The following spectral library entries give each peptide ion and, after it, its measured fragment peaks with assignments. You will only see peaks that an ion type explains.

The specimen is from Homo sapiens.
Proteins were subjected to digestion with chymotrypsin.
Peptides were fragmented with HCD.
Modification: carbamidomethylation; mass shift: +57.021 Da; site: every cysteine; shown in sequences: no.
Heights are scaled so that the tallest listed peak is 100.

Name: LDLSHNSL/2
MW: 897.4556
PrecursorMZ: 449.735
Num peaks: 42
110.072 29 imm. H
132.102 21 y1+
174.088 2 NS-CO internal
197.104 5 SH-CO internal
201.124 100 a2+
202.083 9 NS internal
207.088 3 SH-H2O internal
219.134 13 y2+
224.115 3 HN-CO internal
225.099 43 SH internal
229.119 85 b2+
252.110 29 HN internal
315.167 6 y3-H2O+
316.151 5 y3-NH3+
320.173 17 LSH-H2O internal
321.131 7 SHN-H2O internal
333.178 8 y3+
335.680 4 y6++
338.183 31 LSH internal
339.142 27 SHN internal
340.673 3 b6++
426.174 13 SHNS internal
452.226 40 y4-H2O+
453.210 51 y4-NH3+
470.237 64 y4+
538.300 4 a5+
539.258 44 y5-H2O+
540.242 17 y5-NH3+
548.284 3 b5-H2O+
557.269 61 y5+
566.294 4 b5+
652.342 17 y6-H2O+
653.327 20 y6-NH3+
663.312 3 b6-NH3+
670.353 70 y6+
680.337 9 b6+
739.374 3 a7+
749.358 10 b7-H2O+
750.345 11 b7-NH3+
767.369 31 b7+
768.355 35 y7-NH3+
785.379 97 y7+
How sure: 90%
Also possible: LDLSHNSI (5%)